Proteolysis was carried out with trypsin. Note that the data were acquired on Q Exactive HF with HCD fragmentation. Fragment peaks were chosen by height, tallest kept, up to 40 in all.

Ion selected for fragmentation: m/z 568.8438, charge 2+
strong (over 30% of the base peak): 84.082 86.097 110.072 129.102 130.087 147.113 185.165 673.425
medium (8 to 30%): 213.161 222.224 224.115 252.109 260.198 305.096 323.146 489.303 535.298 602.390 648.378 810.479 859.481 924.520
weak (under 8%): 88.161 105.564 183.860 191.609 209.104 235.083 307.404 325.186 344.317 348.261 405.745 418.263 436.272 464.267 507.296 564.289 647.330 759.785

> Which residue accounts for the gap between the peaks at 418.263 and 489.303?
Subtraction gives 71.040, which matches the residue mass of alanine (A) (71.037).

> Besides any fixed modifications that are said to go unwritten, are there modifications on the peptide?
Nope.

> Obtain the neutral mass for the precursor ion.
1135.673 Da; that is (m/z − 1.00728) times 2.

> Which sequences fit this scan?
IVNHAIAGTIK
How sure: 0.99

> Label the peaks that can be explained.
imm K-NH3 at 84.082; imm L/I at 86.097; imm H at 110.072; y1-H2O+ at 129.102; y1-NH3+ at 130.087; y1+ at 147.113; a2+ at 185.165; int(HA) at 209.104; b2+ at 213.161; int(NH-CO) at 224.115; int(NH) at 252.109; y2+ at 260.198; int(NHA) at 323.146; y8++ at 405.745; y4+ at 418.263; b4+ at 464.267; y5+ at 489.303; b5+ at 535.298; y6+ at 602.390; b6+ at 648.378; y7+ at 673.425; y8+ at 810.479; b9-H2O+ at 859.481; y9+ at 924.520

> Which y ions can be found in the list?
y1, y2, y4, y5, y6, y7, y8 and y9.

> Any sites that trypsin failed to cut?
It has none.

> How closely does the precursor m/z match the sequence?
A theoretical m/z of 568.8429 puts the error at +1.5 ppm.